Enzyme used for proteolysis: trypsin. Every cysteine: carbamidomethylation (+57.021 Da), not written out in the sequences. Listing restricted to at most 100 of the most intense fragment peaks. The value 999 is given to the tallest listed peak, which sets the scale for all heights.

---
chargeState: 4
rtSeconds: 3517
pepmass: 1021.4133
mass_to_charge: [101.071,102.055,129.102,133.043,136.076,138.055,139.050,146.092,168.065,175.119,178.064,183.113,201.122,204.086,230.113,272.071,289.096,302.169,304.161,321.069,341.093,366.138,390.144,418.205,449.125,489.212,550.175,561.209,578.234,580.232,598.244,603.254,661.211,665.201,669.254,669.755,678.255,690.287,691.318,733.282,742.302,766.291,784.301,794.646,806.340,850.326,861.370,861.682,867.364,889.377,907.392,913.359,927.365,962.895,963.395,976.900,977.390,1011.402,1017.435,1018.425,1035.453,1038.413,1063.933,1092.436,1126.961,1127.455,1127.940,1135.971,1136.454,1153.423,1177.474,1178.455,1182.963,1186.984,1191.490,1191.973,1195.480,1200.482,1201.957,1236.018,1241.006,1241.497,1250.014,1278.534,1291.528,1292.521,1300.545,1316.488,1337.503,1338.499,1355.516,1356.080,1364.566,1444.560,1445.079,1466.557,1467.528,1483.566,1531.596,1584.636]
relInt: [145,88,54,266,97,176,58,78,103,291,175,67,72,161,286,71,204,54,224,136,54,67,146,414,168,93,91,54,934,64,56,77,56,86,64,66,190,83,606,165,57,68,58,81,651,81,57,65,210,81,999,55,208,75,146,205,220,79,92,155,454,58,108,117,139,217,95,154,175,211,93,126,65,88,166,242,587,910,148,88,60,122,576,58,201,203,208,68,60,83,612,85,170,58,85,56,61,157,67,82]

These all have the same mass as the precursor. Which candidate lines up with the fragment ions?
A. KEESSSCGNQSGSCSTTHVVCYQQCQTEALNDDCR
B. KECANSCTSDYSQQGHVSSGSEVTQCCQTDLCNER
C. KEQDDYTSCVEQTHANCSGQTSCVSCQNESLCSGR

Answer: B (KECANSCTSDYSQQGHVSSGSEVTQCCQTDLCNER). A count of matched b and y ions gives 5 for A, 37 for B and 11 for C.

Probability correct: 0.99
Ion assignments: imm Q = 101.071; imm E = 102.055; imm C(cam) = 133.043; imm Y = 136.076; y1 = 175.119; internal-VT-H2O = 183.113; internal-VT = 201.122; internal-TQ = 230.113; internal-QC = 289.096; y2 = 304.161; internal-CC = 321.069; internal-TQC = 390.144; y3 = 418.205; internal-QCC = 449.125; b4 = 489.212; internal-TQCC = 550.175; y4-NH3 = 561.209; y4 = 578.234; y9 2+ = 598.244; b5 = 603.254; y10-H2O 2+ = 669.254; y10-NH3 2+ = 669.755; y10 2+ = 678.255; b6 = 690.287; y5 = 691.318; y11-H2O 2+ = 733.282; y11 2+ = 742.302; b13 2+ = 766.291; y12-NH3 2+ = 784.301; y6 = 806.340; b7 = 850.326; b24 3+ = 867.364; y7-H2O = 889.377; y7 = 907.392; b16 2+ = 927.365; b26 3+ = 963.395; b17 2+ = 976.900; y25 3+ = 977.390; b18-H2O 2+ = 1011.402; y8-H2O = 1017.435; y8-NH3 = 1018.425; y8 = 1035.453; b9 = 1038.413; b19 2+ = 1063.933; b20 2+ = 1092.436; b21-H2O 2+ = 1126.961; b21-NH3 2+ = 1127.455; b21 2+ = 1135.971; b10 = 1153.423; y9-H2O = 1177.474; y9-NH3 = 1178.455; b22-H2O 2+ = 1191.490; b22-NH3 2+ = 1191.973; y9 = 1195.480; b22 2+ = 1200.482; b23-H2O 2+ = 1241.006; b23-NH3 2+ = 1241.497; b23 2+ = 1250.014; b24-H2O 2+ = 1291.528; b24 2+ = 1300.545; b11 = 1316.488; y10-H2O = 1337.503; y10-NH3 = 1338.499; y10 = 1355.516; b25 2+ = 1364.566; b26 2+ = 1444.560; y11-NH3 = 1466.557; y11 = 1483.566; b13 = 1531.596; y12 = 1584.636